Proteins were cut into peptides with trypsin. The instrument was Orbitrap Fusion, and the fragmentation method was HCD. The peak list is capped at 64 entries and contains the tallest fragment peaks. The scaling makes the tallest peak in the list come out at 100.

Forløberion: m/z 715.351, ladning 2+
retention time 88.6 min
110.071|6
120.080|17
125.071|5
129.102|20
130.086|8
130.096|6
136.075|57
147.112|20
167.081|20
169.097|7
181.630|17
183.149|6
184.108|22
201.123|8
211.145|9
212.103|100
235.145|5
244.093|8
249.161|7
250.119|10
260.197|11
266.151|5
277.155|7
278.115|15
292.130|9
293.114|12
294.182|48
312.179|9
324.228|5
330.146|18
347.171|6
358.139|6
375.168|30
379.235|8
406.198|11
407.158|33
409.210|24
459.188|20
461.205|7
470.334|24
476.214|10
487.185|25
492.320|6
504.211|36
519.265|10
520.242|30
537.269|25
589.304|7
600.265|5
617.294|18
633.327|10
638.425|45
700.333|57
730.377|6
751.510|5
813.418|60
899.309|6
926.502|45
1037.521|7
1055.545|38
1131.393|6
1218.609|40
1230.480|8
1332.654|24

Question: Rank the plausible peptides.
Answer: PNYEILYQDFK (0.99)

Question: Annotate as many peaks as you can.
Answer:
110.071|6 [n/a]
120.080|17 [imm F]
125.071|5 [n/a]
129.102|20 [y1-H2O]
130.086|8 [y1-NH3]
130.096|6 [n/a]
136.075|57 [imm Y]
147.112|20 [y1]
167.081|20 [n/a]
169.097|7 [n/a]
181.630|17 [n/a]
183.149|6 [n/a]
184.108|22 [a2]
201.123|8 [n/a]
211.145|9 [n/a]
212.103|100 [b2]
235.145|5 [n/a]
244.093|8 [int QD]
249.161|7 [n/a]
250.119|10 [int NY-CO]
260.197|11 [n/a]
266.151|5 [n/a]
277.155|7 [y2-NH3]
278.115|15 [int NY]
292.130|9 [int YQ]
293.114|12 [int YE]
294.182|48 [y2]
312.179|9 [n/a]
324.228|5 [n/a]
330.146|18 [n/a]
347.171|6 [a3]
358.139|6 [b3-NH3]
375.168|30 [b3]
379.235|8 [n/a]
406.198|11 [int YEI]
407.158|33 [int NYE]
409.210|24 [y3]
459.188|20 [n/a]
461.205|7 [n/a]
470.334|24 [n/a]
476.214|10 [a4]
487.185|25 [b4-NH3]
492.320|6 [n/a]
504.211|36 [b4]
519.265|10 [n/a]
520.242|30 [y4-NH3]
537.269|25 [y4]
589.304|7 [a5]
600.265|5 [b5-NH3]
617.294|18 [b5]
633.327|10 [n/a]
638.425|45 [n/a]
700.333|57 [y5]
730.377|6 [b6]
751.510|5 [n/a]
813.418|60 [y6]
899.309|6 [n/a]
926.502|45 [y7]
1037.521|7 [n/a]
1055.545|38 [y8]
1131.393|6 [n/a]
1218.609|40 [y9]
1230.480|8 [n/a]
1332.654|24 [y10]

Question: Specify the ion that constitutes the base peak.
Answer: Assignment for m/z 212.103: b2, i.e. the first 2 residues (PN), charge 1+.

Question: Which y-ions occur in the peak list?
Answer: y1, y2, y3, y4, y5, y6, y7, y8, y9 and y10.

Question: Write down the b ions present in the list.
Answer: b2, b3, b4, b5 and b6.